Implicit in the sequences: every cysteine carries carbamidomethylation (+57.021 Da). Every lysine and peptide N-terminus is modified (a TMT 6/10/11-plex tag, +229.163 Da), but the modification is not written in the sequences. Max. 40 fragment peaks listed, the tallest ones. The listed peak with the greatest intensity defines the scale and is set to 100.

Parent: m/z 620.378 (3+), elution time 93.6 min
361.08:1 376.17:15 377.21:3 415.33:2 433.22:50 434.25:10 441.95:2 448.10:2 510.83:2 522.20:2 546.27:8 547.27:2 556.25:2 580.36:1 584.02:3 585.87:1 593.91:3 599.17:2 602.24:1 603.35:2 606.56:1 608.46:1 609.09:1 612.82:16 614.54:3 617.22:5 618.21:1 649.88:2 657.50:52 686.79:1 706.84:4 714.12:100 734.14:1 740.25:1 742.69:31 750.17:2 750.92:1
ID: GGLIGLAACSIALGK
ID confidence: fairly confident
PTMs: only the fixed ones
Chemical formula: C77[13C]8H149N19[15N]2O22S
Explained intensity: 86%
Bond coverage: 3 of 14
From protein: Protein VAC14 homolog (Vac14, Q80WQ2)
Position in protein: 71-85
Protein's organism: Mus musculus
Observed mass: 1858.112 Da
Explained peaks:
376.17 y1
377.21 y1 isotope
433.22 y2
434.25 y2 isotope
546.27 y3
547.27 y3 isotope
612.82 b11-H2O++
614.54 p-H2O+++
657.50 b12++
714.12 b13++
742.69 b14++

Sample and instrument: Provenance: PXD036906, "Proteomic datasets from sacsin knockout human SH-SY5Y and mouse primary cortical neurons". The sample was prepared from Mus musculus. enzyme=trypsin. Fragmentation technique: CID. MS2 resolution: low (0.5 m/z tolerance).